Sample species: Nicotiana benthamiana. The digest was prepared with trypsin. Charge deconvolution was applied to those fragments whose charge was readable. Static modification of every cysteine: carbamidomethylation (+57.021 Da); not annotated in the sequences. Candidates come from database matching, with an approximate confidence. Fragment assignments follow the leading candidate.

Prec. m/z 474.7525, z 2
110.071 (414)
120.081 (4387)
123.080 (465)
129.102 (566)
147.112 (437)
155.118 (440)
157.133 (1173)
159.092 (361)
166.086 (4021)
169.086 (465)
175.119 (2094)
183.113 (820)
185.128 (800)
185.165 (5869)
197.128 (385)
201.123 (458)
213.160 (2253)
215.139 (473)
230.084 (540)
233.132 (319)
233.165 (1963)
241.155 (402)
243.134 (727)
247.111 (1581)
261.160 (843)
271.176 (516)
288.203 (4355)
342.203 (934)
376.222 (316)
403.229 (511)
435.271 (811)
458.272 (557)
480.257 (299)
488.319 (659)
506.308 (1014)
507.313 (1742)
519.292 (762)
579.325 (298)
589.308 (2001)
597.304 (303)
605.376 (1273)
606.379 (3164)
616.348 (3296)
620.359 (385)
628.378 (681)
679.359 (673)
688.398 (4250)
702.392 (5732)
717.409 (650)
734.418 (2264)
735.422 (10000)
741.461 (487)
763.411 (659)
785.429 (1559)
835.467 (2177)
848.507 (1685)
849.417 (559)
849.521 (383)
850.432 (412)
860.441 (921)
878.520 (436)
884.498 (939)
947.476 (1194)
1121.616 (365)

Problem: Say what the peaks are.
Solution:
175.119: y(1) +R
288.203: y(2) +L
403.229: y(3) +D
589.308: y(4) +W
702.392: y(5) +L
247.111: b(2) +VM[Oxidation]
271.176: y(2)-NH3
785.429: y(6)-CH4SO
183.113: b(2)-CH4SO
597.304: b(5)-CH4SO
159.092: Imm-W

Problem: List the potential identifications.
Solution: VM[Oxidation]LWDLR (confidence 99%)

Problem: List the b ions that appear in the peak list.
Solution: b2.